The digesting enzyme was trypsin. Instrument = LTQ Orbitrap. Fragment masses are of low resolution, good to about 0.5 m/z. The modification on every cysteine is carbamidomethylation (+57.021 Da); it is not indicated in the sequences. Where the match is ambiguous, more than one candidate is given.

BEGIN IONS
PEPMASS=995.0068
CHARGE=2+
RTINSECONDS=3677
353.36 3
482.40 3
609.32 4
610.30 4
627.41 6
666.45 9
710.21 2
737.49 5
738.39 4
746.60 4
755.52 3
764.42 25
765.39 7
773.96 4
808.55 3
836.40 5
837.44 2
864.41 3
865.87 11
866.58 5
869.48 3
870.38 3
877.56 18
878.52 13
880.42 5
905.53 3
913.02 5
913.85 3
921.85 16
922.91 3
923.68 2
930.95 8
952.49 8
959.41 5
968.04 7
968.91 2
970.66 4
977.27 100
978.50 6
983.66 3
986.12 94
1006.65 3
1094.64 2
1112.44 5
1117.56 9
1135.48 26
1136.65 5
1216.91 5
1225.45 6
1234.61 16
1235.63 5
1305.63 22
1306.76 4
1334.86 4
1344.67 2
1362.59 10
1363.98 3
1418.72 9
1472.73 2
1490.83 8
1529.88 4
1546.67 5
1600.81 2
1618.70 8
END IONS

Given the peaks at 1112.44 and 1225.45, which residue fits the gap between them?
Observed 113.01, residue mass 113.08, matched to leucine or isoleucine (L/I).

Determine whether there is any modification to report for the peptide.
No, nothing to report.

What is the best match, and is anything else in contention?
EEAIQLAVEELHQQHSK - firm

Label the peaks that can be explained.
- 610.30: y5-NH3
- 627.41: y5
- 666.45: b6-H2O
- 737.49: b7-H2O
- 755.52: b7
- 764.42: y6
- 765.39: y6+i
- 773.96: y13²⁺
- 836.40: b8-H2O
- 865.87: y15²⁺
- 877.56: y7
- 930.95: y16²⁺
- 983.66: b9
- 986.12: precursor-H2O²⁺
- 1006.65: y8
- 1094.64: b10-H2O
- 1112.44: b10
- 1117.56: y9-H2O
- 1135.48: y9
- 1136.65: y9+i
- 1225.45: b11
- 1234.61: y10
- 1235.63: y10+i
- 1305.63: y11
- 1306.76: y11+i
- 1344.67: b12-H2O
- 1362.59: b12
- 1418.72: y12
- 1472.73: b13-H2O
- 1490.83: b13
- 1529.88: y13-NH3
- 1546.67: y13
- 1600.81: b14-H2O
- 1618.70: b14

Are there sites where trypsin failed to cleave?
No missed sites.

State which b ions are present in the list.
b7, b9, b10, b11, b12, b13 and b14.

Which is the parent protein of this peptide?
Golgb1 protein (Golgb1, B2RWW2), residues 2380 to 2396.